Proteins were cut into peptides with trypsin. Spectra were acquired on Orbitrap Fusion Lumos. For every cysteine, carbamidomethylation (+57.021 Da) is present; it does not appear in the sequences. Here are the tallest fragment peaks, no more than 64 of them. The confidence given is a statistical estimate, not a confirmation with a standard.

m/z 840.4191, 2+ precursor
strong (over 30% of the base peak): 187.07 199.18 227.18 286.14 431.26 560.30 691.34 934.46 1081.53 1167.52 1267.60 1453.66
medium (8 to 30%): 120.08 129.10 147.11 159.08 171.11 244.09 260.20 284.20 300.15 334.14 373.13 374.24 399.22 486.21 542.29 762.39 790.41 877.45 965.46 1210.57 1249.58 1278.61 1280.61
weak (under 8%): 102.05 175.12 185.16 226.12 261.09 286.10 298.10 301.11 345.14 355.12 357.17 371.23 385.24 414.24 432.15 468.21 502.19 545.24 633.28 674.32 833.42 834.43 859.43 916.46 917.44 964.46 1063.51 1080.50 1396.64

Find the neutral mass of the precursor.
Taking the proton mass 1.00728 off the m/z and then multiplying by 2 gives 1678.824 Da.

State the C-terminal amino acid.
K, that is, lysine.

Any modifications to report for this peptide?
No, there is none to report.

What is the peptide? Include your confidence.
* ILGEGEFGSVMEGNLK	0.99

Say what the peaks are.
a2 199.18, y9 934.46, y10 1081.53, y6 691.34, y4 431.26, y12 1267.60, y14 1453.66, b2 227.18, internal-GE 187.07, y5 560.30, y7 790.41, y8 877.45, b3 284.20, internal-LGE 300.15, internal-GEG 244.09, y11 1210.57, y3 374.24, internal-GE-CO 159.08, internal-GEGE 373.13, y1 147.11, internal-GEF 334.14, y2 260.20, immonium F 120.08, y5-H2O 542.29, internal-LG 171.11, y1-H2O 129.10, b12 1249.58, y13 1396.64, internal-MEGN 432.15, internal-ME 261.09, immonium E 102.05, y6-NH3 674.32, y9-NH3 917.44, y9-H2O 916.46, internal-EGN 301.11, y8-H2O 859.43, y4-NH3 414.24

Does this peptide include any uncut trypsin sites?
No missed sites.

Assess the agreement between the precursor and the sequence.
Referenced to the computed m/z of 840.4191, the error is 0.0 ppm.

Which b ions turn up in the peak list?
b2, b3 and b12.